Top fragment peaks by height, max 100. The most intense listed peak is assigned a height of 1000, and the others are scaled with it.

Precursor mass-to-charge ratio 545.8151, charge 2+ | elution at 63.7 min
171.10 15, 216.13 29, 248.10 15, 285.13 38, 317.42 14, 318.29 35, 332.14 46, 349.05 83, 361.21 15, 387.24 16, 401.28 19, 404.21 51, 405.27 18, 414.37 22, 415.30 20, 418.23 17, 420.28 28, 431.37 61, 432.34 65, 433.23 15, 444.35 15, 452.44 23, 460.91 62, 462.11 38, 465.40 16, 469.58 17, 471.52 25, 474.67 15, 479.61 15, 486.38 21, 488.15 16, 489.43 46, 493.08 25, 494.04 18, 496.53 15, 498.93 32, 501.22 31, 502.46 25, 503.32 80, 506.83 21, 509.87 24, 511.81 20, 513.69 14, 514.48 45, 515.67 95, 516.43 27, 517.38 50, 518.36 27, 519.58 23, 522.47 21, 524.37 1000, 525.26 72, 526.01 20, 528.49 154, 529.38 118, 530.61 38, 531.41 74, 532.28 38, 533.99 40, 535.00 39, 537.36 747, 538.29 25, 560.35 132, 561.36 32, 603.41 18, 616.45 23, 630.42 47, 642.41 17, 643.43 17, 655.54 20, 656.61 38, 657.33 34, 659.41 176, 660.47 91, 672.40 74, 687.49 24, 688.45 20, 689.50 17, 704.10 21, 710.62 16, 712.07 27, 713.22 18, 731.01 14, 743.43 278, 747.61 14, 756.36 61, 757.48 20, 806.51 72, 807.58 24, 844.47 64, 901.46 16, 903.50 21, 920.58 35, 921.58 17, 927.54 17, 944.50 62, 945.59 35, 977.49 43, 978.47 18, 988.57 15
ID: IGNFVEIK[Carbamyl]K - 90%
Elemental formula: C50H83N13O14; Mass error: -2.4 ppm; From protein: Bifunctional protein GlmU (glmU, P14192); Position in protein: 344-352; Order not fixed by the main ion series: none
Peaks accounted for:
y(2): 318.29
y(3): 431.37
y(4): 560.35
y(5): 659.41
y(6): 806.51
y(7): 920.58
y(8): 977.49
b(3): 285.13
b(4): 432.34
b(5): 531.41
b(8): 944.50
y(7)-NH3: 903.50
b(7)-NH3: 756.36
b(4) 13C: 433.23
y(4) 13C: 561.36
b(7)-NH3 13C: 757.48
y(6) 13C: 807.58
y(7) 13C: 921.58
b(8) 13C: 945.59
y(8) 13C: 978.47

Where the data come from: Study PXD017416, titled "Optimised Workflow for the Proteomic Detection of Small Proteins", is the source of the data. Species sampled: Bacillus subtilis subsp. subtilis str. 168. Sample conditions: strain: 168 trp+; material: cells; extract: Lys-C digest; method: LTQ Orbitrap Elite, CID. How were the ions fragmented? By CID. MS2 resolution: low (0.5 m/z tolerance).